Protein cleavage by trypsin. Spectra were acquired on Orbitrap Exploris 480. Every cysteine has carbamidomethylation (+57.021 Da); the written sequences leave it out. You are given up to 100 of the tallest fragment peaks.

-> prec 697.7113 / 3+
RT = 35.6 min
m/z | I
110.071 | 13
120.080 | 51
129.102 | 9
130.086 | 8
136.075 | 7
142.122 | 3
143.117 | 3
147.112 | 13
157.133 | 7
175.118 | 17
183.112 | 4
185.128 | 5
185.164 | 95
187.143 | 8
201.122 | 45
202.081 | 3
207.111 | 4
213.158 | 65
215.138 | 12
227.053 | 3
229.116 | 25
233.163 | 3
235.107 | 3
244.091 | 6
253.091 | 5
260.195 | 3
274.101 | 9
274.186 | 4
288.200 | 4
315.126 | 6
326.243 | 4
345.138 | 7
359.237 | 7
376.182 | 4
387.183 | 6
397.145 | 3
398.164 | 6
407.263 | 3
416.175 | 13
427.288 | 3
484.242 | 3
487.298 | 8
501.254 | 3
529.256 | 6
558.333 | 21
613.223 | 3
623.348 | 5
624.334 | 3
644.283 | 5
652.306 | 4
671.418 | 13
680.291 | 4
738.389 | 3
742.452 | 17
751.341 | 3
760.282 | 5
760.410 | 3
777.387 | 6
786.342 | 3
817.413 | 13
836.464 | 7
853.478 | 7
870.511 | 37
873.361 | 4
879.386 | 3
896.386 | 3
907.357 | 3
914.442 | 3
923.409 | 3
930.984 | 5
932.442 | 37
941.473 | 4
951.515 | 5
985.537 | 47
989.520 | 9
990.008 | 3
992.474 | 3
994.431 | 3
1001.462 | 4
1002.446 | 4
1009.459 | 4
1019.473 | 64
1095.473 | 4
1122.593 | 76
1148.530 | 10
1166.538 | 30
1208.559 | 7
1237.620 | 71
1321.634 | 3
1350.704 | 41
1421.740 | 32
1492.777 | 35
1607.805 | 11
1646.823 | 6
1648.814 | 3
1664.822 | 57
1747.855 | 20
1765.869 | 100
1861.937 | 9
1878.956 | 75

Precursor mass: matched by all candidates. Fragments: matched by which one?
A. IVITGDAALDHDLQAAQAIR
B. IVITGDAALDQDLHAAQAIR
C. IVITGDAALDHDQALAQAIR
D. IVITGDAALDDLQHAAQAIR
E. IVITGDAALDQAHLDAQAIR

C, IVITGDAALDHDQALAQAIR. Matched b and y ion counts: 20 for A, 18 for B, 22 for C, 18 for D and 18 for E.

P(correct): 0.99
Fragment annotation: 110.071 = H immonium | 157.133 = internal AL-CO | 175.118 = y1 | 185.128 = internal AL | 185.164 = a2 | 187.143 = internal IT-CO | 201.122 = internal LD-CO | 213.158 = b2 | 215.138 = internal IT | 229.116 = internal LD | 244.091 = internal DQ | 253.091 = internal DH | 274.101 = internal TGD | 288.200 = y2 | 315.126 = internal DQA | 326.243 = b3 | 345.138 = internal TGDA | 359.237 = y3 | 387.183 = internal ITGD | 427.288 = b4 | 487.298 = y4 | 558.333 = y5 | 671.418 = y6 | 742.452 = y7 | 853.478 = y8-NH3 | 870.511 = y8 | 930.984 = y18-H2O²⁺ | 951.515 = b10-H2O | 985.537 = y9 | 989.520 = y19²⁺ | 1122.593 = y10 | 1237.620 = y11 | 1350.704 = y12 | 1421.740 = y13 | 1492.777 = y14 | 1607.805 = y15 | 1646.823 = y16-H2O | 1664.822 = y16 | 1747.855 = y17-H2O | 1765.869 = y17 | 1861.937 = y18-NH3 | 1878.956 = y18